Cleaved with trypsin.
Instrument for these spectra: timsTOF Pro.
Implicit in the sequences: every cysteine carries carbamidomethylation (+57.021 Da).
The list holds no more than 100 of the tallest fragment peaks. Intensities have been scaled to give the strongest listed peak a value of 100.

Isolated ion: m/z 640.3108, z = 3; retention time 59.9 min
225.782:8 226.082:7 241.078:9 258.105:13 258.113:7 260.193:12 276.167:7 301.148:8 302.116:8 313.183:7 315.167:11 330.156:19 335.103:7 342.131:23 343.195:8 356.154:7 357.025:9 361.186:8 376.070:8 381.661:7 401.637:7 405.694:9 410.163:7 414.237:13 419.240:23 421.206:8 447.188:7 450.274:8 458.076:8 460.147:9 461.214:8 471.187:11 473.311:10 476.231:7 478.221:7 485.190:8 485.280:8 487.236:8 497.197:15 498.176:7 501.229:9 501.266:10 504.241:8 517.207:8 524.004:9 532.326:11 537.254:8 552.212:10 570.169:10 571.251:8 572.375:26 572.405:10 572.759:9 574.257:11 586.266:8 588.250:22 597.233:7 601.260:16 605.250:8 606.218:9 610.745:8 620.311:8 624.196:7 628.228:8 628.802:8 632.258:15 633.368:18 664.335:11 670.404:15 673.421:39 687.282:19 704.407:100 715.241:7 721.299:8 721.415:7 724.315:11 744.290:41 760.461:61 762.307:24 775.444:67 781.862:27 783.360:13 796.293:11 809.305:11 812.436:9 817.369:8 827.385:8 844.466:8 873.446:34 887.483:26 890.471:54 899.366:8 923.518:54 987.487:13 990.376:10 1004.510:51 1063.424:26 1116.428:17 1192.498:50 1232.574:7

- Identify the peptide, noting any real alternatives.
  QETCSVGAYYSTVNVIK
Certainty: confident, 99%

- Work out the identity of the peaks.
  260.193 y2+ | 473.311 y4+ | 572.375 y5+ | 673.421 y6+ | 760.461 y7+ | 923.518 y8+ | 258.105 b2+ | 606.218 b5+ | 762.307 b7+ | 241.078 b2-NH3+ | 342.131 b3-NH3+ | 687.282 b6-H2O+ | 744.290 b7-H2O+ | 315.167 internal TVN | 414.237 internal TVNV